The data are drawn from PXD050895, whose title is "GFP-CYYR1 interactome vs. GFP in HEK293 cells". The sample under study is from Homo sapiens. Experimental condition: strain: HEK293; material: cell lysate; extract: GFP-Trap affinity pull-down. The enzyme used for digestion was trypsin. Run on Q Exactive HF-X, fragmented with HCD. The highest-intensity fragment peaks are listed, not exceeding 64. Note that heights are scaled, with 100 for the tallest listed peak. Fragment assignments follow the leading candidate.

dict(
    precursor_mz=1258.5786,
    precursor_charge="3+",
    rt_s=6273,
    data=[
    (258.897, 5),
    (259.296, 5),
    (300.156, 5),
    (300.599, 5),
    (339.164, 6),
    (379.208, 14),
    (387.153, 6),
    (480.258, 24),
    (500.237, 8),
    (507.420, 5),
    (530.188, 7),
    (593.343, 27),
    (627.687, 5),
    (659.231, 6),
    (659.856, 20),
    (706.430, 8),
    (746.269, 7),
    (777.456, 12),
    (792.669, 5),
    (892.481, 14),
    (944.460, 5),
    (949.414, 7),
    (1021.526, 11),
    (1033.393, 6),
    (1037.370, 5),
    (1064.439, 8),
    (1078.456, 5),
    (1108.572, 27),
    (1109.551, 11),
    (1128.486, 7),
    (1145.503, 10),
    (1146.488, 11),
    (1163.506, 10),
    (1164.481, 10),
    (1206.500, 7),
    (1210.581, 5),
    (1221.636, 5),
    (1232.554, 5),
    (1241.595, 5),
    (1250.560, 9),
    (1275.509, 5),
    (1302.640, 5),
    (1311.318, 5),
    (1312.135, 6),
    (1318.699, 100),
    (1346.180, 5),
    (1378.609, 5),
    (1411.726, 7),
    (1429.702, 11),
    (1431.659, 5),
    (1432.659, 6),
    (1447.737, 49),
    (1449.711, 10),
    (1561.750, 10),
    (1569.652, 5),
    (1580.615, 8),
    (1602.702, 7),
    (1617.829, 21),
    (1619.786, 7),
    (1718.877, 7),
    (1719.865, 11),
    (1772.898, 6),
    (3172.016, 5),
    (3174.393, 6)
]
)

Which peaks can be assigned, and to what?
y3+ +GFR at 379.208; y4+ +T at 480.258; y5+ +I at 593.343; y6+ +I at 706.430; y7+ +A at 777.456; y8+ +D at 892.481; y9+ +E at 1021.526; y10+ +S at 1108.572; y11+ +L at 1221.636; y12+ +P at 1318.699; y12++ at 659.856; y13+ +E at 1447.737; y15+ +GI at 1617.829; y16+ +T at 1718.877; b9+ at 949.414; b10+ +D at 1064.439; b11+ +V at 1163.506; b12+ +S at 1250.560; b4-H2O+ at 387.153; b5-H2O+ at 500.237; b11-H2O+ at 1145.503; b11-NH3+ at 1146.488; internal GIE at 300.156; internal PDVCD at 530.188; internal PDVCDE at 659.231

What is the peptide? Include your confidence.
TSESITSNEDVSPDVCDEFTGIEPLSEDAIITGFR (prob. 0.99)

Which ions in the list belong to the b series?
b9, b10, b11 and b12.

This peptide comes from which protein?
Mitotic checkpoint serine/threonine-protein kinase BUB1 beta (BUB1B, O60566), residues 563 to 597.

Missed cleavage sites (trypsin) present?
No missed sites.

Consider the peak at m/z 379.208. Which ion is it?
That peak, m/z 379.208, is y3+: the last 3 residues (GFR), charge 1+.